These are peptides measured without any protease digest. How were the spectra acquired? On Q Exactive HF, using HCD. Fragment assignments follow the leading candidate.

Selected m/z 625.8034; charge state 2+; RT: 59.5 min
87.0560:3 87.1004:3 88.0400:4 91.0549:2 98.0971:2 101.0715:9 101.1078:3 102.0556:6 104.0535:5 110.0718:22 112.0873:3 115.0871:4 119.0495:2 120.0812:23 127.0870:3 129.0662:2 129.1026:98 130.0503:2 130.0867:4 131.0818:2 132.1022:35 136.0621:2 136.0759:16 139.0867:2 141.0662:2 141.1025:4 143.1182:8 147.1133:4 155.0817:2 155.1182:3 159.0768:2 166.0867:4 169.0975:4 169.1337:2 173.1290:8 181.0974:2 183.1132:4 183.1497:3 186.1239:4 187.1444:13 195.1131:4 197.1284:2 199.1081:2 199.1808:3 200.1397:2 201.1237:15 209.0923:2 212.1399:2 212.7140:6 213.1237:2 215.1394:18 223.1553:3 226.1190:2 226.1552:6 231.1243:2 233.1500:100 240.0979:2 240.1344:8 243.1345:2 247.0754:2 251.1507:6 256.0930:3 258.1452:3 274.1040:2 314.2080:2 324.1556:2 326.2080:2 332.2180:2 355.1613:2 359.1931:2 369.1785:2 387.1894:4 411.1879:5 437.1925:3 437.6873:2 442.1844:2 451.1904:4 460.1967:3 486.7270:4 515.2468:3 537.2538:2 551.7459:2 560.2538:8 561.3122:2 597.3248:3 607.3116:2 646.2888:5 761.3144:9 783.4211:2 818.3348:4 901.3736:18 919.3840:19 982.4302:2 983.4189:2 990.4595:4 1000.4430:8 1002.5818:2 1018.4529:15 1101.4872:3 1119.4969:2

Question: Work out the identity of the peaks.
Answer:
* 132.1022 = y1 +L
* 233.1500 = y2 +T
* 332.2180 = y3 +V
* 258.1452 = b2 +KE
* 387.1894 = b3 +E
* 515.2468 = b4 +Q
* 646.2888 = b5 +M
* 761.3144 = b6 +D
* 818.3348 = b7 +G
* 919.3840 = b8 +T
* 460.1967 = b8++
* 1018.4529 = b9 +V
* 1119.4969 = b10 +T
* 560.2538 = b10++
* 215.1394 = y2-H2O
* 314.2080 = y3-H2O
* 240.1344 = b2-H2O
* 369.1785 = b3-H2O
* 901.3736 = b8-H2O
* 451.1904 = b8-H2O++
* 1000.4430 = b9-H2O
* 1101.4872 = b10-H2O
* 551.7459 = b10-NH3++
* 101.1078 = a1
* 359.1931 = a3
* 990.4595 = a9
* 131.0818 = GT-CO internal
* 141.0662 = GT-H2O internal
* 159.0768 = GT internal
* 173.1290 = TV-CO internal
* 183.1132 = TV-H2O internal
* 201.1237 = TV internal
* 247.0754 = MD internal
* 256.0930 = DGT-H2O internal
* 274.1040 = DGT internal
* 88.0400 = imm(D)
* 101.0715 = imm(Q)
* 102.0556 = imm(E)
* 104.0535 = imm(M)

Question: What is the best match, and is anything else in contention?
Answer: KEEQMDGTVTL
Estimated confidence: confident

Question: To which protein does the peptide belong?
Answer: DNA damage-binding protein 1 (DDB1, Q16531), residues 287 to 297.

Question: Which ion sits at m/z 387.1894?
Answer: m/z 387.1894 corresponds to b3, i.e. the first 3 residues (KEE), charge 1+.

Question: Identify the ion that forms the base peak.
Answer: m/z: 233.1500 | Ion: y2 | Description: the last 2 residues (TL), charge 1+